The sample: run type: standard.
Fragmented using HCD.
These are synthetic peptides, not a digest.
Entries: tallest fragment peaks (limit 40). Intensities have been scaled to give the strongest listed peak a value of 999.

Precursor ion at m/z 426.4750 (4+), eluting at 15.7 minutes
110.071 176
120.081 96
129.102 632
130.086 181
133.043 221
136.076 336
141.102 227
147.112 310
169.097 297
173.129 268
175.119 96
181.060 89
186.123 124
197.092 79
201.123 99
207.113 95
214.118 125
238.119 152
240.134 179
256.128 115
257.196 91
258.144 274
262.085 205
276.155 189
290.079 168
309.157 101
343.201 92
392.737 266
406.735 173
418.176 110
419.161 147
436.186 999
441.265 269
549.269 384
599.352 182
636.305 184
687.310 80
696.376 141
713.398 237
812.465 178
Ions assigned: 147.112 y(1), 276.155 y(2), 436.186 y(3), 549.269 y(4), 636.305 y(5), 214.118 b(2), 599.352 b(5), 713.398 b(6), 812.465 b(7), 406.735 b(7)^2, 129.102 y(1)-H2O, 130.086 y(1)-NH3, 258.144 y(2)-H2O, 418.176 y(3)-H2O, 419.161 y(3)-NH3, 197.092 b(2)-NH3, 696.376 b(6)-NH3, 186.123 a(2), 141.102 int. PA-CO, 169.097 int. PA, 173.129 int. SL-CO, 201.123 int. SL, 238.119 int. PAS-H2O, 256.128 int. PAS, 257.196 int. KK, 262.085 int. C(cam)E-CO, 290.079 int. C(cam)E, 133.043 imm. C(cam)
First choice: VNKKENVPASSLC(cam)EK (0.99)
Modified residues: carbamidomethylation on C13; Molecular formula: C71H123N21O25S; Calculated monoisotopic mass: 1701.8720 Da; Intensity explained: 78%